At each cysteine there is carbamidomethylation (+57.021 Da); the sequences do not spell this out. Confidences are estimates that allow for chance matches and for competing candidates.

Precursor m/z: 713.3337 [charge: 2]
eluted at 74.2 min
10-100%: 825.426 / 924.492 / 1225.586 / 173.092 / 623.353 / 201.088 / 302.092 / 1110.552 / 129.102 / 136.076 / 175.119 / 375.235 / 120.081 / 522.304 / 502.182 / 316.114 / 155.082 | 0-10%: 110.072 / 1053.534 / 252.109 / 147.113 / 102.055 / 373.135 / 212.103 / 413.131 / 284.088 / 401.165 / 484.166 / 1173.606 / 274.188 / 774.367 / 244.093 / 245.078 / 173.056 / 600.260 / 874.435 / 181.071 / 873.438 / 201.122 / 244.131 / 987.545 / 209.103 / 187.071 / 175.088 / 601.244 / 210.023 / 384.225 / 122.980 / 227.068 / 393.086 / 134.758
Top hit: AEDGEVW(ox)TFTVR
Confidence in the match: highly likely
Also possible: none found
Modified residues: oxidation on W7
Molecular formula: C63H92N16O22
Monoisotopic mass: 1424.6572 Da
Error: -3.1 ppm
Intensity explained: 73%
Cleavages seen: 10 of 11
Order not fixed by the main ion series: A1-E2
Fragment assignments: y1 (175.119), y2 (274.188), y3 (375.235), y4 (522.304), y5 (623.353), y6 (825.426), y7 (924.492), y8 (1053.534), y9 (1110.552), y10 (1225.586), b2 (201.088), b3 (316.114), b4 (373.135), b5 (502.182), b6 (601.244), b5-H2O (484.166), a2 (173.092), int DG (173.056), int GE (187.071), int TV (201.122), int ED-H2O (227.068), int ED (245.078), int DGEV (401.165), imm. E (102.055), imm. F (120.081)

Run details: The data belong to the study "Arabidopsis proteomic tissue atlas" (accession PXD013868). The sample comes from Arabidopsis thaliana. Sample conditions: strain: Columbia-0; genotype: wild type. The proteins underwent trypsin digestion. Fragmentation: HCD; instrument: Q Exactive HF.